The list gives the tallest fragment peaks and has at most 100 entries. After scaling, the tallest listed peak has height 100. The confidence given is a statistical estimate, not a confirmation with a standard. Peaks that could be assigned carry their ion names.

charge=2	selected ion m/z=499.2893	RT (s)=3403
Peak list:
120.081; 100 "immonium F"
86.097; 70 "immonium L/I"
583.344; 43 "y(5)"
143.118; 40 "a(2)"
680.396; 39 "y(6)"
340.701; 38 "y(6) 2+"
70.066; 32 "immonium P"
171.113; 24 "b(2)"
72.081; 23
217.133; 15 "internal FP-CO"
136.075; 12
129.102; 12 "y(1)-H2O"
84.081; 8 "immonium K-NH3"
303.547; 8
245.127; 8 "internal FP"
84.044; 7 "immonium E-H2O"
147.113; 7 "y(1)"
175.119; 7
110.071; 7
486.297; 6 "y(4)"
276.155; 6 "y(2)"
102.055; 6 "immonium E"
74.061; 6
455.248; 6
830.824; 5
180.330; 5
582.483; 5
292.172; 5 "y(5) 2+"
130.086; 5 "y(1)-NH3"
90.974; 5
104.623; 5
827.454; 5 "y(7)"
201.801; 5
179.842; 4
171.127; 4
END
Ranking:
1. GIFPPPLEK, probability 0.99
Chemical formula: C49H76N10O12
Monoisotopic mass: 996.5644 Da
Error: -0.4 ppm
Cleavages seen: 6 of 8
From protein: Flavin-containing monooxygenase 3 (FMO3, Q8HYJ9)
Residues whose order the peaks leave open: G1-I2, P6-L7

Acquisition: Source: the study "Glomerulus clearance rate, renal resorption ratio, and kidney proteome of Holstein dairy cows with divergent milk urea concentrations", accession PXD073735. organism=Bos taurus. Sample details: strain: German Holstein; material: kidney cortex and medulla; medium: total mixed ration, 15% crude protein. Proteins were cut into peptides with trypsin. Spectrometer: Q Exactive HF.